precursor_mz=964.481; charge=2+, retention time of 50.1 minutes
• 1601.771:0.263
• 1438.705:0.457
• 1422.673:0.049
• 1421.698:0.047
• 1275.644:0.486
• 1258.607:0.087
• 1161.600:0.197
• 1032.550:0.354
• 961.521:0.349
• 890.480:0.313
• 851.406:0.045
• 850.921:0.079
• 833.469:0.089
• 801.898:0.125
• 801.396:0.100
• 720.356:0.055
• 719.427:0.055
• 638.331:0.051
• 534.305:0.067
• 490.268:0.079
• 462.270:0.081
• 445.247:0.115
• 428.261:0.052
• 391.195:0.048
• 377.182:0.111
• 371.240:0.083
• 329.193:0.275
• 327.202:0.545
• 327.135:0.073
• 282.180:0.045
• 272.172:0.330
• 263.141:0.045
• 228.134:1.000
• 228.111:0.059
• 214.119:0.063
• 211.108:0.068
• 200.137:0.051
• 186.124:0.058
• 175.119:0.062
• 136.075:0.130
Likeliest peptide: INVYYNEAAGNK[+57.0215]YVPR
Match confidence: 0.90
Modifications: carbamidomethylation on K12 | Molecular formula: C87H130N24O26 | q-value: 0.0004 | Protein: Tubulin beta-2A chain (Tubb2a, Q7TMM9) | Position in protein: 47-62 | Species: Mus musculus | Precursor neutral mass: 1926.947 Da | Residues the ladder does not order: I1-N2
Labelled peaks: 228.13 (b2), 327.20 (b3), 1275.64 (y11), 1438.71 (y12), 1032.55 (y9), 961.52 (y8), 272.17 (y2), 890.48 (y7), 1601.77 (y13), 1161.60 (y10), 136.08 (Imm-Y), 801.90 (y13^2+ isotope), 377.18 (int. NVY), 801.40 (y13^2+), 833.47 (y6), 1258.61 (y11-NH3), 371.24 (y3), 462.27 (a4), 850.92 (y14^2+), 490.27 (b4), 327.14 (int. YY), 211.11 (b2-NH3), 534.31 (y4), 214.12 (int. NV), 175.12 (y1), 186.12 (int. NV-CO), 719.43 (y5), 200.14 (a2), 638.33 (y11^2+), 263.14 (int. VY)

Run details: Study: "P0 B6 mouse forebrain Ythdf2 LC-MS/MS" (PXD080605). The specimen is from Mus musculus. Forebrain lysate co-immunoprecipitated with Ythdf2 antibody or IgG on Protein A/G Dynabeads; SDS-PAGE, in-gel reduction, alkylation and trypsin/Lys-C digestion; C18 cleanup; nanoLC (PepMap C18, 50 cm) on a Q Exactive Plus. The protein sample was treated with trypsin for digestion. Which instrument and fragmentation? Q Exactive Plus and HCD.